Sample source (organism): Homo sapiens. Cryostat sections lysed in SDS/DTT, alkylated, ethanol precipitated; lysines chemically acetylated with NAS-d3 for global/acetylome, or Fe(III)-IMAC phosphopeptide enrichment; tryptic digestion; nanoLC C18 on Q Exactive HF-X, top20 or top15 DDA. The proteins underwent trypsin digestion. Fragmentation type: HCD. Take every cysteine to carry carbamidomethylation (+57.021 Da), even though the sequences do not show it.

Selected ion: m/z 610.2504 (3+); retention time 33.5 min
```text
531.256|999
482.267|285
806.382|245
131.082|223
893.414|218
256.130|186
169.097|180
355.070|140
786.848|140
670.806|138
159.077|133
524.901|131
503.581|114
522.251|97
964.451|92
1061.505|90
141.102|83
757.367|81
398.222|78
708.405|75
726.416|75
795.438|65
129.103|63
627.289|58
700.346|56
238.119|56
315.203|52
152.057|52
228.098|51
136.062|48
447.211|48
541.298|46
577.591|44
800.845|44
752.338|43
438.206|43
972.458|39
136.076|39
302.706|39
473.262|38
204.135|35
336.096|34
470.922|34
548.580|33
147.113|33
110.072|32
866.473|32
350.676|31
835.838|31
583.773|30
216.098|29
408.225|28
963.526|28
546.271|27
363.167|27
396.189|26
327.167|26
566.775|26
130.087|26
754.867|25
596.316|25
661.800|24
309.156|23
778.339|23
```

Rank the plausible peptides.
1. SAS[+79.9663]YSSGHSQGPGPNMGK [95%]

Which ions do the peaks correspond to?
* 110.072 = imm. H
* 129.103 = y1-18
* 130.087 = y1-17
* 131.082 = a2
* 136.076 = imm. Y
* 147.113 = y1
* 159.077 = b2
* 204.135 = y2
* 228.098 = b3-98
* 309.156 = int. GPGP
* 350.676 = y7^2
* 546.271 = y5
* 577.591 = p-98^3
* 583.773 = y12^2
* 627.289 = y13^2
* 661.800 = y14-18^2
* 670.806 = y14^2
* 700.346 = y7
* 752.338 = y15^2
* 757.367 = y8
* 786.848 = y16-98^2
* 835.838 = y16^2
* 972.458 = y10

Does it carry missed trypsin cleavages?
The peptide contains none.